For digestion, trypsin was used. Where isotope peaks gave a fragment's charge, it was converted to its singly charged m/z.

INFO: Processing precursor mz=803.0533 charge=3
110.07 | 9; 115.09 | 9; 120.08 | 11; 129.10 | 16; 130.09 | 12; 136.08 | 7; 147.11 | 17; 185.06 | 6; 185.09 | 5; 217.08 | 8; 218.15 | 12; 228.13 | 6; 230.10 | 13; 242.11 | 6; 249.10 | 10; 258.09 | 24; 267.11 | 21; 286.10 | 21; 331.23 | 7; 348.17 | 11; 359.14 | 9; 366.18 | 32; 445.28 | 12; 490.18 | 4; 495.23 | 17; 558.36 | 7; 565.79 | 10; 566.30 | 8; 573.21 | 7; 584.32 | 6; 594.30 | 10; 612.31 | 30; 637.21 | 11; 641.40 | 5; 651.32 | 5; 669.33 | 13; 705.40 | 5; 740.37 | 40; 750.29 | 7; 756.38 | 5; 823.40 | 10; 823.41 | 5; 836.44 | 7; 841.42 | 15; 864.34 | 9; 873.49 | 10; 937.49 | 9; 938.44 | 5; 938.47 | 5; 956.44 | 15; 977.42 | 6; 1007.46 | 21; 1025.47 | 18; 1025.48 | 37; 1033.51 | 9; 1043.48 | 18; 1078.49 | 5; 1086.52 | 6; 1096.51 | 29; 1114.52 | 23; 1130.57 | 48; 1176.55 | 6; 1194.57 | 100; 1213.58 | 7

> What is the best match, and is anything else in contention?
  EHVFVGATDSAVPC(cam)TMM(ox)INLAK (90%)
  EHVFVGATDSAVPC(cam)TM(ox)MINLAK (10%)

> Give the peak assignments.
y10 1194.57, y10-64 1130.57, b7 740.37, b3 366.18, b5 612.31, b11-18 1096.51, int. PC(cam) 258.09, b11 1114.52, b2 267.11, b10 1043.48, b10-18 1025.47, b4-18 495.23, y1 147.11, y1-18 129.10, b8 841.42, b9 956.44, int. PC(cam)-28 230.10, b6 669.33, y2 218.15, y1-17 130.09, y4 445.28, b3-18 348.17, int. PC(cam)TMM(ox) 637.21, immonium F 120.08, y8-64 873.49, b2-18 249.10, b5-18 594.30, int. PC(cam)T 359.14, immonium H 110.07, y9-64 1033.51, y8 937.49, int. TD 217.08, b12 1213.58, int. PC(cam)TMM(ox)I 750.29, y5 558.36, y7 836.44, y3 331.23, a11 1086.52, y10-18 1176.55, int. IN 228.13, b9-18 938.44, b6-18 651.32, b8-18 823.41, y6 705.40, int. PC(cam)TM 490.18

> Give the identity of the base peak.
For m/z 1194.57, the assignment is y10: the last 10 residues (PCTMMINLAK), charge 1+.